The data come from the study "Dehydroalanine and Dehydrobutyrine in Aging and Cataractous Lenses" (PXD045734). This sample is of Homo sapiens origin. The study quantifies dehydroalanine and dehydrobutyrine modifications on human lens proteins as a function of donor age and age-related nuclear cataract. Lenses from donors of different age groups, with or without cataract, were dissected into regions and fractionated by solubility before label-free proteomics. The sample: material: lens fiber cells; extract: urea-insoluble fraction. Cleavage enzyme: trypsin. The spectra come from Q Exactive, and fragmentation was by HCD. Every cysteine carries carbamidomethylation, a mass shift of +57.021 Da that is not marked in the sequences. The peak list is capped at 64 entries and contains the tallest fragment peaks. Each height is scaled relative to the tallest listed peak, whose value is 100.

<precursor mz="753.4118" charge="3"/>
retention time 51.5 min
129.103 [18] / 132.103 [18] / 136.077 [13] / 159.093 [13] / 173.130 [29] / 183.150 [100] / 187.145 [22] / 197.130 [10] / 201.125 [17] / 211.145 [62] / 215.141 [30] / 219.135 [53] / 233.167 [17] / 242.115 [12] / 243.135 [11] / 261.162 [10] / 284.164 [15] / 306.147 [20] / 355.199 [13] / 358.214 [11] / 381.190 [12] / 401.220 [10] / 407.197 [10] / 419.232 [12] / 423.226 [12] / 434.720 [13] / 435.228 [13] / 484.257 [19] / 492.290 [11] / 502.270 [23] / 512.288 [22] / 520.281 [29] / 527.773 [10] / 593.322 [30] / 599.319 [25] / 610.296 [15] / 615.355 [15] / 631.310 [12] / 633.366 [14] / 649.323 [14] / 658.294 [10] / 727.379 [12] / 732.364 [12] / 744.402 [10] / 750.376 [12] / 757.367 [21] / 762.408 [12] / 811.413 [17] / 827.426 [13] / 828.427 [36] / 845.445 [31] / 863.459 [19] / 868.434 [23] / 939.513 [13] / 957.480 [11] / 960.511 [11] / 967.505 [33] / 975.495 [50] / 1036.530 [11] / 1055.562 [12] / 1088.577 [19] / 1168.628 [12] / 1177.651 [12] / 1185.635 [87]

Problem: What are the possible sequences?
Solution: LTSAFIETPIPLFTQSHGVSL
Posterior probability: 99%

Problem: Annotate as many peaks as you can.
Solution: y1+ = 132.103, internal PI-CO = 183.150, a2+ = 187.145, b2-H2O+ = 197.130, y2-H2O+ = 201.125, internal PI = 211.145, b2+ = 215.141, y2+ = 219.135, internal FI-CO = 233.167, internal IE = 243.135, internal FI = 261.162, b3-H2O+ = 284.164, internal SAF = 306.147, b4-H2O+ = 355.199, internal PLF = 358.214, internal SHGV = 381.190, internal TSAF = 407.197, internal SAFI = 419.232, b5-H2O+ = 502.270, y5+ = 512.288, b5+ = 520.281, y11++ = 593.322, y6+ = 599.319, b6-H2O+ = 615.355, b6+ = 633.366, y7+ = 727.379, b7-H2O+ = 744.402, b7+ = 762.408, y8+ = 828.427, b8-H2O+ = 845.445, b8+ = 863.459, y9-H2O+ = 957.480, b9+ = 960.511, y9+ = 975.495, b20-NH3++ = 1055.562, y10+ = 1088.577, y11+ = 1185.635

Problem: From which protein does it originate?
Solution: Filensin (BFSP1, Q12934), residues 320 to 340.

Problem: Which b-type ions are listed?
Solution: b2, b5, b6, b7, b8 and b9.

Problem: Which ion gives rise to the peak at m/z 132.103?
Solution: The peak at m/z 132.103 belongs to y1+, i.e. the last residue (L), charge 1+.